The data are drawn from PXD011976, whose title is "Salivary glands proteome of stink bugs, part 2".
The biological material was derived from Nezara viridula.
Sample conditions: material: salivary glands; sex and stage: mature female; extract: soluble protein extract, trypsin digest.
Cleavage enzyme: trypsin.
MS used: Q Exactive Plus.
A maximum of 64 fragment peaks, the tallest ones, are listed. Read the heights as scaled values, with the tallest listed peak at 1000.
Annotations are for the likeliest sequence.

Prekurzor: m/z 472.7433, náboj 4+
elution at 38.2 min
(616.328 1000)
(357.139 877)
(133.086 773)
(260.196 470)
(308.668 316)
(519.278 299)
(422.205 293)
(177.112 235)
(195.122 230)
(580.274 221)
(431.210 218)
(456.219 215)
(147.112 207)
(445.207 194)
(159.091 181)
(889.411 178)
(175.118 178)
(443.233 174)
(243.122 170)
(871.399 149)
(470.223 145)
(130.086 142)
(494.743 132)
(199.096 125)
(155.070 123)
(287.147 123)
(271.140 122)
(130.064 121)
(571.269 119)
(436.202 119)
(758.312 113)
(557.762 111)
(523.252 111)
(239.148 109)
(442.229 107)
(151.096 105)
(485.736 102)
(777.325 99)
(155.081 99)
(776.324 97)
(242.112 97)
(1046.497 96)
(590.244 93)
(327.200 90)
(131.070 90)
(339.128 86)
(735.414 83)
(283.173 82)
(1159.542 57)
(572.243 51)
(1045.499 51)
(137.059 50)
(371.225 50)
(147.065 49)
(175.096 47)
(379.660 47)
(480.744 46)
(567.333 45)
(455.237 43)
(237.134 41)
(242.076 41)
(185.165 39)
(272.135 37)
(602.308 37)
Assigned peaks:
  130.086 y1-NH3
  147.112 y1
  155.081 int PG
  159.091 immonium W
  242.112 int PGS
  260.196 y2
  271.140 int VGN
  308.668 y6(2+)
  357.139 int PGSD
  379.660 b5-H2O(2+)
  436.202 b6-H2O(2+)
  442.229 y9-NH3(2+)
  445.207 b6(2+)
  470.223 int PGSDI
  485.736 b7-H2O(2+)
  494.743 b7(2+)
  519.278 y5
  523.252 b8(2+)
  571.269 b9-H2O(2+)
  580.274 b9(2+)
  590.244 b4
  616.328 y6
  758.312 b5-H2O
  776.324 b5
  871.399 b6-H2O
  889.411 b6
  1045.499 b8
  1159.542 b9
Assignment: EWHHWLVGNIPGSDIK [confident]
Precursor error: +0.7 ppm
Explained intensity: 56%
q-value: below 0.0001
Protein match: Uncharacterized protein (NEZAVI_LOCUS12826, A0A9P0MUY2)
Location: 98-113
Species: Nezara viridula
Precursor neutral mass: 1886.944 Da
Order not fixed by the main ion series: E1-H4, G12-D14